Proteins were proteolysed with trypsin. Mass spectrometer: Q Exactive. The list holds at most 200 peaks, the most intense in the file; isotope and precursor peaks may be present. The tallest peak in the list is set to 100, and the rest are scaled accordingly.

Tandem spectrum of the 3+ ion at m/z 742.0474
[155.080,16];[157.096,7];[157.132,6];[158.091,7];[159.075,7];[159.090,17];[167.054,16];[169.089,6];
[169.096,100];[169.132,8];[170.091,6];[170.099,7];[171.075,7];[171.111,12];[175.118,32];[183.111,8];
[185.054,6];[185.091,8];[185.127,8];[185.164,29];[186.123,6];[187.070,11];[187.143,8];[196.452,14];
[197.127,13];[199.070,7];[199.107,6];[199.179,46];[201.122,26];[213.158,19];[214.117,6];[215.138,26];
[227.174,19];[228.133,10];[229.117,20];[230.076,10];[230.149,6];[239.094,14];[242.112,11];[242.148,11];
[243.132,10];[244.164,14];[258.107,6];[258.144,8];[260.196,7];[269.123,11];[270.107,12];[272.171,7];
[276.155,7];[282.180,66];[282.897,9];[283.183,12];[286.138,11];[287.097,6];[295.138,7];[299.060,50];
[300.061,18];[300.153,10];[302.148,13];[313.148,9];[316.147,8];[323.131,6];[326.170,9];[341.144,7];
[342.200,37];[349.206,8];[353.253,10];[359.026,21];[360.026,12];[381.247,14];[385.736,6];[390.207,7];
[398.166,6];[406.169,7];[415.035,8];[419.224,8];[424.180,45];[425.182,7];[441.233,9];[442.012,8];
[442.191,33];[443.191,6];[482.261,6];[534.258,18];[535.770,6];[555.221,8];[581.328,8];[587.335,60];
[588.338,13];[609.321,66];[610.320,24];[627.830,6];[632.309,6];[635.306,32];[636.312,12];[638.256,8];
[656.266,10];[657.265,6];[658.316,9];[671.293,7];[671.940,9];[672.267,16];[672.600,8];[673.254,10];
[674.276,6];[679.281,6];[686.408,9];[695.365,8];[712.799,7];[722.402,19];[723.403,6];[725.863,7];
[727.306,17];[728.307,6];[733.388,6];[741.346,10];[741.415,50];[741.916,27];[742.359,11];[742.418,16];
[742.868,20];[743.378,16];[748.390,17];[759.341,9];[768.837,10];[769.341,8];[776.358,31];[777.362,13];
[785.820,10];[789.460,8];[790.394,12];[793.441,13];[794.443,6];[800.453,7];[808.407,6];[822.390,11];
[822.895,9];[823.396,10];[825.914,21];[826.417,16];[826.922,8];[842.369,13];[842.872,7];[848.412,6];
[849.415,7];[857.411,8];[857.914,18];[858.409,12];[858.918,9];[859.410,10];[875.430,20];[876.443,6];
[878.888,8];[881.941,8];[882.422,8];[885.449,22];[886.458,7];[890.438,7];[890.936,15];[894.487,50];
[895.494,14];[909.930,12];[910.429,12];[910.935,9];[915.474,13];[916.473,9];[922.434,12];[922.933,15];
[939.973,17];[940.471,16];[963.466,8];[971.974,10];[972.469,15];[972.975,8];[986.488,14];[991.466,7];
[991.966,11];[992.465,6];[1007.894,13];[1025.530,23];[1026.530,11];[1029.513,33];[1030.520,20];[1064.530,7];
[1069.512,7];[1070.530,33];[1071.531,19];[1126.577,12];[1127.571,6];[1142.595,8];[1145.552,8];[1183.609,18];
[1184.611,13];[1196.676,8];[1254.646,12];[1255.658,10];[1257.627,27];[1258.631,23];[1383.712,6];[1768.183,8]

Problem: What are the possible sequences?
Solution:
  PAIVEAGGM(+15.99)QALGQHLTGSSQR 99%

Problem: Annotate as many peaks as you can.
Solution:
y1 175.118
y3 390.207
y5 534.258
y6 635.306
y7 748.390
y8 885.449
y10 1070.530
y10++ 535.770
y11 1183.609
y12 1254.646
y12++ 627.830
y16++ 822.390
y17++ 857.914
y18++ 922.434
y19++ 971.974
b2 169.096
b3 282.180
b4 381.247
b6 581.328
b8 695.365
y1-NH3 158.091
y16-CH4SO++ 790.394
y17-CH4SO++ 825.914
y18-CH4SO++ 890.438
y19-CH4SO++ 939.973
a4 353.253
int ALG 242.148
int EAG 258.107
int VEA 300.153
int IVE 342.200
b2 iso1 170.099
b3 iso1 283.183
y6 iso1 636.312
y16++ iso1 822.895
y16++ iso2 823.396
y17-CH4SO++ iso1 826.417
y17-CH4SO++ iso2 826.922
y17++ iso1 858.409
y17++ iso2 858.918
y8 iso1 886.458
y18-CH4SO++ iso1 890.936
y18++ iso1 922.933
y19-CH4SO++ iso1 940.471
y19++ iso1 972.469
y19++ iso2 972.975
y10 iso1 1071.531
y11 iso1 1184.611
y12 iso1 1255.658

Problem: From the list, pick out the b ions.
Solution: b2, b3, b4, b6 and b8.

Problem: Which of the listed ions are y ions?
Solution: y1, y3, y5, y6, y7, y8, y10, y11, y12, y16, y17, y18 and y19.

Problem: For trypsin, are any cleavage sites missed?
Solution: Missed sites: 0.